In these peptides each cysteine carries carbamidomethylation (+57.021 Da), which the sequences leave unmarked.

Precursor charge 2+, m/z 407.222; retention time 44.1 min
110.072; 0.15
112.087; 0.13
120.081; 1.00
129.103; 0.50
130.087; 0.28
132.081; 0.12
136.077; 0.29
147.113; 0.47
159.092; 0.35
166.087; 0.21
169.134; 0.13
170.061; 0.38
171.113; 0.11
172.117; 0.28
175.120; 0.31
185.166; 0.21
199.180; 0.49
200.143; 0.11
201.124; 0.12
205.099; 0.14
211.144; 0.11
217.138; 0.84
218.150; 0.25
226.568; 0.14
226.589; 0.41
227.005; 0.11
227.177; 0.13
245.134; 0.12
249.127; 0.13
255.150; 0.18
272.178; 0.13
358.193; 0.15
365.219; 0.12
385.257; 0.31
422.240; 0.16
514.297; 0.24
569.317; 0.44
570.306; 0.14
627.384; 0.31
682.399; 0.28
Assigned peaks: 147.11 [y1+], 218.15 [y2+], 365.22 [y3+], 422.24 [y4+], 569.32 [y5+], 682.40 [y6+], 245.13 [b2+], 129.10 [y1-H2O+], 130.09 [y1-NH3+], 201.12 [y2-NH3+], 217.14 [a2+], 120.08 [imm F]
Peptide: MLFGFAK
Confidence in the match: 99%
Elemental formula: C40H60N8O8S | Cleavages seen: 6 of 6 | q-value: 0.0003 | Taxon: Arabidopsis thaliana | Observed mass: 812.429 Da | Order taken from the database: none

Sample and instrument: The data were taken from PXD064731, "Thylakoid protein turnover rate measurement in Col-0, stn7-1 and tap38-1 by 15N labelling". Origin (species): Arabidopsis thaliana. The sample: strain: Col-0; genotype: wild type; treatment: 15N metabolic labelling. Proteins were cut into peptides with trypsin. MS/MS on Orbitrap Exploris 240, fragmentation by HCD.